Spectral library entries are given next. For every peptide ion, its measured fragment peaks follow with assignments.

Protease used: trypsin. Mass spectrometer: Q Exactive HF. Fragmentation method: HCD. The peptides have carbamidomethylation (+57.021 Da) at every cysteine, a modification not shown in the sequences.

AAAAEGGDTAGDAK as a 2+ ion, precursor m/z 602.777
115.0868 81 a2
129.1021 29 y1-H2O
141.1019 11
143.0814 82 b2
147.1126 25 y1
169.0970 37
173.0917 11 int(TA)
175.1187 68
185.1644 35
201.0865 28 int(AE)
213.1594 27
214.1184 70 b3
218.1494 34 y2
229.1293 15
240.1337 15
244.0931 15 int(EGG)
257.1604 42
258.1445 55
272.1217 13 int(AAE)
275.1708 62
288.2020 13
328.1863 16
343.1594 14 int(AAAE)
345.2122 17
355.1612 12
359.2396 65
373.1709 13 y4-NH3
390.1969 79 y4
401.6595 11
402.2326 17
461.2335 21 y5
562.2818 21 y6
585.2982 31
586.2893 24
734.3305 17 y8
791.3530 100 y9
902.3815 13 y10-H2O
920.3932 45 y10
991.4230 24 y11
1062.4636 16 y12
Probability correct: 95%